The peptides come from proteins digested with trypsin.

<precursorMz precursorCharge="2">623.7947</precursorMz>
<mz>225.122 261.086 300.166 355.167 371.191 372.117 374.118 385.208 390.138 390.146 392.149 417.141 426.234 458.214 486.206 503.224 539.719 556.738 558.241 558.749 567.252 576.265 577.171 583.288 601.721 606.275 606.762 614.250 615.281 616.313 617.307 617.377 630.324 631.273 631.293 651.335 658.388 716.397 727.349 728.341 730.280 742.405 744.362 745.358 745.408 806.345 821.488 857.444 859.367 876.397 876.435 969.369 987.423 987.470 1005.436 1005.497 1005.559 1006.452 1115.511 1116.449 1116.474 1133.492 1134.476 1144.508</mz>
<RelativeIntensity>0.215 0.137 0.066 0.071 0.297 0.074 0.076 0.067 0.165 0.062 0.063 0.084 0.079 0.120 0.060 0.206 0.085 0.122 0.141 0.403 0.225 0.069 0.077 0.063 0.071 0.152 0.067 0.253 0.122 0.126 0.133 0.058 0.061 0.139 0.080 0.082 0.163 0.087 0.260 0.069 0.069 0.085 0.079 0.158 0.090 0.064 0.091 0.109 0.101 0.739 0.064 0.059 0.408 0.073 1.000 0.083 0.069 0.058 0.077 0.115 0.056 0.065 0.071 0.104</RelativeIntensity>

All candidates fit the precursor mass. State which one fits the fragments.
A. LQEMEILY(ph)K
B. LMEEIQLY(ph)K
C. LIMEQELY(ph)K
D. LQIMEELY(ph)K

The answer is A.

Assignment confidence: 99%
Ion assignments: b2-17 = 225.122; b3 = 371.191; y2 = 390.146; y3-17 = 486.206; y3 = 503.224; y8-18^2 = 558.241; y8-17^2 = 558.749; y8^2 = 567.252; b5-17 = 614.250; prec-17^2 = 615.281; y4 = 616.313; b5 = 631.273; y5-18 = 727.349; y5-17 = 728.341; b6 = 744.362; y5 = 745.358; b7 = 857.444; y6-17 = 859.367; y6 = 876.397; y7-18 = 987.423; y7 = 1005.436; y8-17 = 1116.474; y8 = 1133.492